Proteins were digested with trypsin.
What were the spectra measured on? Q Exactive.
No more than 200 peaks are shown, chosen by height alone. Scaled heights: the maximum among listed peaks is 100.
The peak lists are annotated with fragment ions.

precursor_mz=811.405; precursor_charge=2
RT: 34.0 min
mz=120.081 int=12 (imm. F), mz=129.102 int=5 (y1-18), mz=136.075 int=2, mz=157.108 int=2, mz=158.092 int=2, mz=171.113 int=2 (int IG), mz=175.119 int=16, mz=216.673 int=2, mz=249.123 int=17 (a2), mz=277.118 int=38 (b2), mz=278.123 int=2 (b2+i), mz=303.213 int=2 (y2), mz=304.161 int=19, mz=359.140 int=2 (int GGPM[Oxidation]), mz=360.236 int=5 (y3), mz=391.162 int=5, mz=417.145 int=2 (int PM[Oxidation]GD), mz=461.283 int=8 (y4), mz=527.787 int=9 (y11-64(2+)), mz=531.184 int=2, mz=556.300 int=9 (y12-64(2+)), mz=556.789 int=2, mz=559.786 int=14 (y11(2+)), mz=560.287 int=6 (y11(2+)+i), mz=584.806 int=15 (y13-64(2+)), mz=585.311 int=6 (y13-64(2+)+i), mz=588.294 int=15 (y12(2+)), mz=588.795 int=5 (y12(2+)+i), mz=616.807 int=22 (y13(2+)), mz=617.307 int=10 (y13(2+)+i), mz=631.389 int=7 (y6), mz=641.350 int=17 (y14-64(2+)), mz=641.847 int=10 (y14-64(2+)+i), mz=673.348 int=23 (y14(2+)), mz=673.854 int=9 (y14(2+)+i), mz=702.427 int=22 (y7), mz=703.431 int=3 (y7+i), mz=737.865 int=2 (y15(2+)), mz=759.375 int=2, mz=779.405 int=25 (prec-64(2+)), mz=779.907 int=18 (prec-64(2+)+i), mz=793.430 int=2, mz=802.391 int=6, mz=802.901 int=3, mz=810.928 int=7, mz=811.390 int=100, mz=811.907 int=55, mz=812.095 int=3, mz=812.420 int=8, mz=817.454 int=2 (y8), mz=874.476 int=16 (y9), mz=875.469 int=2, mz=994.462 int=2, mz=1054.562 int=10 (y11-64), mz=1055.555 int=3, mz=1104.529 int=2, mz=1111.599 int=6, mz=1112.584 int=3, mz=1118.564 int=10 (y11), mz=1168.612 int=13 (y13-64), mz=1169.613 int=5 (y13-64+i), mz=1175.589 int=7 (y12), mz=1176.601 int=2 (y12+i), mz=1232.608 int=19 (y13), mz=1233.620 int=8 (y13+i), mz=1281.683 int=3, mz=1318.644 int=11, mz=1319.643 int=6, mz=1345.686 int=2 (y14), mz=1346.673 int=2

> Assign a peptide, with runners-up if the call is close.
FEIGGPM[Oxidation]GDAGLTGRK (very strong, 99%)

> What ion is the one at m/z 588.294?
The signal at m/z 588.294 is annotated y12(2+): the last 12 residues (GPMGDAGLTGRK), charge 2+.

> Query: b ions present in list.
b2.

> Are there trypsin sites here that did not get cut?
The missed-cleavage count is 1, with no cut after R15.